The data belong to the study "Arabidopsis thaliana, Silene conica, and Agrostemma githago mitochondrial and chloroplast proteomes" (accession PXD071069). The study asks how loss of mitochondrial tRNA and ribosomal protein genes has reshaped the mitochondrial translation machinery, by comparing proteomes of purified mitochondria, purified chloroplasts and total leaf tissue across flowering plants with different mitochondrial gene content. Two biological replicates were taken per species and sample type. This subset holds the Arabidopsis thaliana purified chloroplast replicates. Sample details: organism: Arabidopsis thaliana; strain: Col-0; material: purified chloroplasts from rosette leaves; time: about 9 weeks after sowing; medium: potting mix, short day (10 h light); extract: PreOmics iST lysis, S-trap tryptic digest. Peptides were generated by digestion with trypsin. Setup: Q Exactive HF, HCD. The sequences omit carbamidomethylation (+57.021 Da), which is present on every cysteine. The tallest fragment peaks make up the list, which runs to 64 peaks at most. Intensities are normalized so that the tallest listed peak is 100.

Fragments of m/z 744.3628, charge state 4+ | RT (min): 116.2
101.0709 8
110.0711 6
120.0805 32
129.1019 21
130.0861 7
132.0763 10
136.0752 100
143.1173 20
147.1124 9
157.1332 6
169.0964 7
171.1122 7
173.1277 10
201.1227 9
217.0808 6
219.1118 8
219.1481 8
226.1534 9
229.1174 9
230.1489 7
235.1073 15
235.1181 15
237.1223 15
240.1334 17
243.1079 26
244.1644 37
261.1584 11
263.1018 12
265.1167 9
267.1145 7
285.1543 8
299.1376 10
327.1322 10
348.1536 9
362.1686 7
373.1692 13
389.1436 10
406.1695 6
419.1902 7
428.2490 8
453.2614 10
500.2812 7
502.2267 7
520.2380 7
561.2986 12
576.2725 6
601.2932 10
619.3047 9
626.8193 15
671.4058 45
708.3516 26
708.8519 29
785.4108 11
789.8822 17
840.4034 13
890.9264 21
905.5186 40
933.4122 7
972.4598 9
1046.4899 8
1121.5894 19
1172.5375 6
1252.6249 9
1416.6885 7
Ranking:
1. GSIDFVGINQYTTYYMSEPHPTTKPK | 99%
Matched intensity: 86%
Observed mass: 2973.422 Da
Residues the ladder does not order: G1-D4, G7-Q10, S17-E18, P19-H20, P21-K24
Fragment assignments: imm. Y (136.0752), y6+ (671.4058), y8+ (905.5186), y2+ (244.1644), imm. F (120.0805), y12++ iso1 (708.8519), internal NQ (243.1079), y12++ (708.3516), y1-H2O+ (129.1019), y15++ (890.9264), internal GI-CO (143.1173), y10+ (1121.5894), y13++ (789.8822), b3-H2O+ (240.1334), internal PH (235.1181), y11++ (626.8193), internal YT-CO (237.1223), internal DF-CO (235.1073), b4+ (373.1692), y14++ (840.4034), y10++ (561.2986), internal DF (263.1018), internal YY-CO (299.1376), y8++ (453.2614), internal SI-CO (173.1277), internal YY (327.1322), b6-H2O+ (601.2932), y16++ (972.4598), b6+ (619.3047), y2-H2O+ (226.1534), internal SI (201.1227), y11+ (1252.6249), internal YT (265.1167), y1+ (147.1124), internal ID (229.1174), internal PTTK (428.2490), internal GIN (285.1543), imm. Q (101.0709), y1-NH3+ (130.0861), b5+ (520.2380), b5-H2O+ (502.2267), a3+ (230.1489), internal GI (171.1122), internal DFVG (419.1902), internal DFV (362.1686), imm. H (110.0711), internal SE (217.0808), internal NQY (406.1695)